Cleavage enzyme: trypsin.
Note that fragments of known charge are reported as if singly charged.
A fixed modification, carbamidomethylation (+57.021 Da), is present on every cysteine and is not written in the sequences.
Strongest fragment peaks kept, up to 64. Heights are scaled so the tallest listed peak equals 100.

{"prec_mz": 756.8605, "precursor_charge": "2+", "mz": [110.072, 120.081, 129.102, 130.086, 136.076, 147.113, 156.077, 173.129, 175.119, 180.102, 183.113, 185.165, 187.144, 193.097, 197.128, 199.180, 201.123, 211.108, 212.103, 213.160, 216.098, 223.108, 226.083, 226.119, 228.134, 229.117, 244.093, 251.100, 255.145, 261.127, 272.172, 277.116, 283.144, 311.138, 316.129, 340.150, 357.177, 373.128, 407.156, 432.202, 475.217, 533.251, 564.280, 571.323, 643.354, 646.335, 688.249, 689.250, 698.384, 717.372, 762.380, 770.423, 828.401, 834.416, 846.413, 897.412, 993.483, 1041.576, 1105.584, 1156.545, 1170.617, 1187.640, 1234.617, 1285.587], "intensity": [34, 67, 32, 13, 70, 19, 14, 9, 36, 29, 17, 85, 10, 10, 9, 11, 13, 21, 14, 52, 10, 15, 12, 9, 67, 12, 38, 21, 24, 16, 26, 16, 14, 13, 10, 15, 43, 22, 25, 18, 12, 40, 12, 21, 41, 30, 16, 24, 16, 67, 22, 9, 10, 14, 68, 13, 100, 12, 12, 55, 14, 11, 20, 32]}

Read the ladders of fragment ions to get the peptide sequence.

The neutral mass calculated from the precursor m/z 756.8605 and charge 2+ is 1511.706 Da.

With water plus a proton (19.018) as the starting point, the y ladder from the C-terminus reads:
y1 175.119: +156.101 = R
y2 272.172: +97.053 = P
y3 432.202: +160.030 = C(+57.02)
y4 533.251: +101.049 = T
y5 646.335: +113.084 = L/I
y6 717.372: +71.037 = A
y7 846.413: +129.041 = E
y8 993.483: +147.070 = F
y9 1156.545: +163.062 = Y
y10 1285.587: +129.042 = E
Difference between MH+ and the last y ion: 227.13 = possibly A + R, or L/I + N, or Q + V

From the N-terminus, the b series, with one proton (1.007) as its origin:
b2 228.134: +227.127 = possibly A + R, or L/I + N, or Q + V
b3 357.177: +129.043 = E

Result: <227.127>EYFEALTCPR, incomplete where a mass is shown. L stands for leucine or isoleucine, which have the same mass.

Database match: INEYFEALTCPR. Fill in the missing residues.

IN accounts for the 227.127 gap (calc. 227.127).
Whole peptide: calculated 1511.708 Da, measured 1511.706.

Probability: 0.99
Annotation:
m/z 120.081: Imm-F
m/z 136.076: Imm-Y
m/z 175.119: y1
m/z 211.108: b2-NH3
m/z 216.098: int NE-CO
m/z 226.083: int NE-H2O
m/z 228.134: b2
m/z 244.093: int NE
m/z 255.145: y2-NH3
m/z 272.172: y2
m/z 283.144: int YF-CO
m/z 311.138: int YF
m/z 340.150: b3-NH3
m/z 357.177: b3
m/z 407.156: int NEY
m/z 432.202: y3
m/z 533.251: y4
m/z 646.335: y5
m/z 717.372: y6
m/z 828.401: y7-H2O
m/z 846.413: y7
m/z 993.483: y8
m/z 1156.545: y9
m/z 1285.587: y10